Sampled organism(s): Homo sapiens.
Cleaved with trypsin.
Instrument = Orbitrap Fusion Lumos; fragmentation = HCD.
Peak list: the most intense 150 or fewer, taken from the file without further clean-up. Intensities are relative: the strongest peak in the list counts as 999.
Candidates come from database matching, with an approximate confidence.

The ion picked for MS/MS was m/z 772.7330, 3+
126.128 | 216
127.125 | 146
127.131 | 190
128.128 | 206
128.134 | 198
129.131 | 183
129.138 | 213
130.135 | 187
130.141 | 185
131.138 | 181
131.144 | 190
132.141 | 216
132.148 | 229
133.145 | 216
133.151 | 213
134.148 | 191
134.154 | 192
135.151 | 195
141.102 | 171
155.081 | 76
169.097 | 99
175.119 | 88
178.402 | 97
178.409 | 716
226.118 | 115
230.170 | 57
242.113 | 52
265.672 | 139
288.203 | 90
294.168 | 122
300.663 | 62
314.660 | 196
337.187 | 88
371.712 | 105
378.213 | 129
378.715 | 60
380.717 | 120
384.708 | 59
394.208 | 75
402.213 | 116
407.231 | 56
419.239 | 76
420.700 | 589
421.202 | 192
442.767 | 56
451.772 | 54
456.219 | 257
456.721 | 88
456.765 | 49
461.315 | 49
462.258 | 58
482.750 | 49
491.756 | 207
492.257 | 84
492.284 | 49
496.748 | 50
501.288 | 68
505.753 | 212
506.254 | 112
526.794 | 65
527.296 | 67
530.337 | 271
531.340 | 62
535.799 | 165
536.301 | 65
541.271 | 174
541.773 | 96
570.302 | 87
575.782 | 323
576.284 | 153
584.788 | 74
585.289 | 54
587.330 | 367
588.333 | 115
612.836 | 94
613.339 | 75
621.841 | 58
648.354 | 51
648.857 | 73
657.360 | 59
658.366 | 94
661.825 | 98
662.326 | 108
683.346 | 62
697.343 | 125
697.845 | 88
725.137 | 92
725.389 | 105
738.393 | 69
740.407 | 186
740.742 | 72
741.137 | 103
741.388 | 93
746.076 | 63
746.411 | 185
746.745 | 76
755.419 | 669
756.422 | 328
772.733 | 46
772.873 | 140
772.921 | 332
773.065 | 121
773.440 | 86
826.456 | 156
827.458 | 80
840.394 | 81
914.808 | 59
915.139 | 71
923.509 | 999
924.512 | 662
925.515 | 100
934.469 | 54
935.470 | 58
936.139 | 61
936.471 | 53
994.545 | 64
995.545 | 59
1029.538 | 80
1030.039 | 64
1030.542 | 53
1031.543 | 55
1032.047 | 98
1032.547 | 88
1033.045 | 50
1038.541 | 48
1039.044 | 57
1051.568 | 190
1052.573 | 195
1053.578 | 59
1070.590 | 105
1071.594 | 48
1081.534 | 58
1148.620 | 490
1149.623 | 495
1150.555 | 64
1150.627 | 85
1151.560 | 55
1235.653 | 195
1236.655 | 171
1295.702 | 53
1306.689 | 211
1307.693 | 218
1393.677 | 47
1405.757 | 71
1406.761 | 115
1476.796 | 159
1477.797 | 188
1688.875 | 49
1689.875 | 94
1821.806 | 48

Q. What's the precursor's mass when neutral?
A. Mass (neutral) 2315.177 Da, computed as (m/z − 1.00728) × 3.

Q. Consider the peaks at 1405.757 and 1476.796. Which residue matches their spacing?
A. Measured gap 71.039 versus residue mass 71.037: a match to alanine (A).

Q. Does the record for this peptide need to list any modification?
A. Yes, it has a TMTpro tag on the N-terminus and phosphorylation on S2.

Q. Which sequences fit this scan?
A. (+304.21)-RS(+79.97)PDAVASPGAPAPAPAPFR 0.99

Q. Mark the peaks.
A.
175.119: y1
419.239: y3
587.330: y5
294.168: y5^2+
658.366: y6
755.419: y7
378.213: y7^2+
826.456: y8
923.509: y9
462.258: y9^2+
994.545: y10
1051.568: y11
1148.620: y12
1235.653: y13
1306.689: y14
1405.757: y15
1476.796: y16
1688.875: y18
461.315: b1
314.660: b2^2+
840.394: b4
420.700: b4^2+
456.219: b5^2+
505.753: b6^2+
1081.534: b7
541.271: b7^2+
584.788: b8^2+
661.825: b10^2+
1393.677: b11
697.343: b11^2+
402.213: y3-NH3
570.302: y5-NH3
738.393: y7-NH3
530.337: b2-H3PO4
265.672: b2-H3PO4^2+
371.712: b4-H3PO4^2+
407.231: b5-H3PO4^2+
456.765: b6-H3PO4^2+
496.748: b6-H2O^2+
492.284: b7-H3PO4^2+
1070.590: b8-H3PO4
1150.555: b8-H2O
535.799: b8-H3PO4^2+
575.782: b8-H2O^2+
612.836: b10-H3PO4^2+
1295.702: b11-H3PO4
648.354: b11-H3PO4^2+
772.733: precursor^3+
141.102: AP-CO internal
155.081: PG internal
169.097: AP internal
226.118: PGA internal
242.113: SPG internal
337.187: APAP internal
394.208: PGAPA internal
126.128: reporter
127.125: reporter
127.131: reporter
128.128: reporter
128.134: reporter
129.131: reporter
129.138: reporter
130.135: reporter
130.141: reporter
131.138: reporter
131.144: reporter
132.141: reporter
132.148: reporter
133.145: reporter
133.151: reporter
134.148: reporter
134.154: reporter
135.151: reporter
378.715: y7^2+ 13C
421.202: b4^2+ 13C
456.721: b5^2+ 13C
506.254: b6^2+ 13C
531.340: b2-H3PO4 13C
536.301: b8-H3PO4^2+ 13C
541.773: b7^2+ 13C
576.284: b8-H2O^2+ 13C
585.289: b8^2+ 13C
588.333: y5 13C
613.339: b10-H3PO4^2+ 13C
648.857: b11-H3PO4^2+ 13C
662.326: b10^2+ 13C
697.845: b11^2+ 13C
756.422: y7 13C
773.065: precursor^3+ 13C
827.458: y8 13C
924.512: y9 13C
925.515: y9 13C2
995.545: y10 13C
1052.573: y11 13C
1053.578: y11 13C2
1071.594: b8-H3PO4 13C
1149.623: y12 13C
1150.627: y12 13C2
1151.560: b8-H2O 13C
1236.655: y13 13C
1307.693: y14 13C
1406.761: y15 13C
1477.797: y16 13C
1689.875: y18 13C